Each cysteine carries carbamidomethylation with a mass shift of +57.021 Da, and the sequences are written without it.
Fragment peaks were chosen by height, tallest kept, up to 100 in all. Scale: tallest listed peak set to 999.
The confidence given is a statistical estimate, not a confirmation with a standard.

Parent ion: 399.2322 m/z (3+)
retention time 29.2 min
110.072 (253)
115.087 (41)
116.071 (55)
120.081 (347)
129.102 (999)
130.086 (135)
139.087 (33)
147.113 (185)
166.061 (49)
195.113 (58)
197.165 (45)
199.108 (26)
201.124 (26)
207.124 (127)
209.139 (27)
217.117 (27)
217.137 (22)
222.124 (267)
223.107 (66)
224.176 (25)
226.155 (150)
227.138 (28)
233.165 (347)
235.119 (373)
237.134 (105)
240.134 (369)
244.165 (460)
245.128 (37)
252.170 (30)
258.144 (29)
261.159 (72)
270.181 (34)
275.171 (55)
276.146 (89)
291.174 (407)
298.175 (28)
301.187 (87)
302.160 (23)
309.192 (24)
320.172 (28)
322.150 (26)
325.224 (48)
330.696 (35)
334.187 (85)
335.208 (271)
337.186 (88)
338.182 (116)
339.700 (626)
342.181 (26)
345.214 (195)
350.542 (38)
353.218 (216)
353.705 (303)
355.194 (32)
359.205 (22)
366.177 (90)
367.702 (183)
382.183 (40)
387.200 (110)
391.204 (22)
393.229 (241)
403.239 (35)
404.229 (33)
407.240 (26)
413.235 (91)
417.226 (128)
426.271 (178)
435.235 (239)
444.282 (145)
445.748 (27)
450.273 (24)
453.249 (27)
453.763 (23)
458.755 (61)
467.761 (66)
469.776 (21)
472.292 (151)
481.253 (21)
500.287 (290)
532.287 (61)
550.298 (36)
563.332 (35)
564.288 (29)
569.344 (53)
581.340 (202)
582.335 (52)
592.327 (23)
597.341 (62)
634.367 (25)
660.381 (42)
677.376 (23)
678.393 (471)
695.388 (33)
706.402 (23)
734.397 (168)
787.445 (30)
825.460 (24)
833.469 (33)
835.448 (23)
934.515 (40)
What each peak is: 147.113 [y(1) +K] | 244.165 [y(2) +P] | 345.214 [y(3) +T] | 444.282 [y(4) +V] | 581.340 [y(5) +H] | 291.174 [y(5)++] | 678.393 [y(6) +P] | 339.700 [y(6)++] | 825.460 [y(7) +F] | 413.235 [y(7)++] | 469.776 [y(8)++ +L] | 258.144 [b(2) +EK] | 129.102 [y(1)-H2O] | 130.086 [y(1)-NH3] | 226.155 [y(2)-H2O] | 227.138 [y(2)-NH3] | 426.271 [y(4)-H2O] | 563.332 [y(5)-H2O] | 660.381 [y(6)-H2O] | 330.696 [y(6)-H2O++] | 404.229 [y(7)-H2O++] | 240.134 [b(2)-H2O] | 353.218 [b(3)-H2O] | 500.287 [b(4)-H2O] | 597.341 [b(5)-H2O] | 734.397 [b(6)-H2O] | 367.702 [b(6)-H2O++] | 833.469 [b(7)-H2O] | 934.515 [b(8)-H2O] | 467.761 [b(8)-H2O++] | 393.229 [parent-H2O+++] | 199.108 [int. TP] | 201.124 [int. VT] | 207.124 [int. PH-CO] | 209.139 [int. HV-CO] | 233.165 [int. LF-CO] | 235.119 [int. PH] | 237.134 [int. HV] | 245.128 [int. FP] | 261.159 [int. LF] | 298.175 [int. VTP] | 320.172 [int. HVT-H2O] | 334.187 [int. PHV] | 338.182 [int. HVT] | 435.235 [int. PHVT] | 481.253 [int. FPHV] | 532.287 [int. PHVTP] | 110.072 [Imm-H] | 120.081 [Imm-F]
Proposed sequence: EKLFPHVTPK
Assignment confidence: 99%
Could also be: none
Formula: C57H90N14O14; Bond coverage: 8 of 9; Protein: Ceramide transfer protein (CERT1, Q9Y5P4); Organism: Homo sapiens; Neutral mass: 1194.675 Da

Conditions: Sample organism: Homo sapiens. The sample was digested using trypsin. Fragmentation type: HCD.